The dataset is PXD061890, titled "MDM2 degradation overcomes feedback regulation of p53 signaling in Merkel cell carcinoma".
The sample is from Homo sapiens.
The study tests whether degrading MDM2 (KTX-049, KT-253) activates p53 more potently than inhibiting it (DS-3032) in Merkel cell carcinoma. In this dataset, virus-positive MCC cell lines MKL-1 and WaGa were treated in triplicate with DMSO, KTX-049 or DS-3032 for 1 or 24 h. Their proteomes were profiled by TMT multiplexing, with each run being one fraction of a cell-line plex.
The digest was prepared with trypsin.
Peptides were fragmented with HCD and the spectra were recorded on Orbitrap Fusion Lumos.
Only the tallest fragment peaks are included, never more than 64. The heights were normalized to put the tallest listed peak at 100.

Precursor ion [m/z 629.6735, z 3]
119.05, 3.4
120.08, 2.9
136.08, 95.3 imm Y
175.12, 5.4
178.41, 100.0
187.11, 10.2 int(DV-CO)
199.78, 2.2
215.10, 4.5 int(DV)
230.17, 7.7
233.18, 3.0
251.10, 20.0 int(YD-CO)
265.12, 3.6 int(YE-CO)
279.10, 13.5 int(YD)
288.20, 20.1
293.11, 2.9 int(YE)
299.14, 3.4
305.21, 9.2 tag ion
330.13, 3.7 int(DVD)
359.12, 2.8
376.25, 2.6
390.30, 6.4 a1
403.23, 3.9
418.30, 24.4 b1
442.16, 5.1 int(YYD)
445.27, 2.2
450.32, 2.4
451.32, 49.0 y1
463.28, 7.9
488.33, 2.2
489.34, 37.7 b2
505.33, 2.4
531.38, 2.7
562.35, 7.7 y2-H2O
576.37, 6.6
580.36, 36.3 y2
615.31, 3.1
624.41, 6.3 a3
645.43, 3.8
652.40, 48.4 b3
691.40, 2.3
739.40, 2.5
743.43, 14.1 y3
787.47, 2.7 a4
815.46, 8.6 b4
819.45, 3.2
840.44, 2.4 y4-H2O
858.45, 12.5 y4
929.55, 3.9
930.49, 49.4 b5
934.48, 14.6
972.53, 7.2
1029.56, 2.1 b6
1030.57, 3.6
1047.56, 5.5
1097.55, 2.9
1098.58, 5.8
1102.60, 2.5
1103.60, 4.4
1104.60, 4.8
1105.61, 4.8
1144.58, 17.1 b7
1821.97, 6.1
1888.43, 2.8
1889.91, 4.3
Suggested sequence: [TMTpro]-IAYYDVDYEK[TMTpro], near certain
Modifications: a TMTpro tag on the N-terminus and a TMTpro tag on K10
Chemical formula: C76[13C]14H133N13[15N]4O26
Matched intensity: 64%
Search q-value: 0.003
From protein: Protein disulfide-isomerase A3 (PDIA3, P30101)
Position in protein: 262-271
Species: Homo sapiens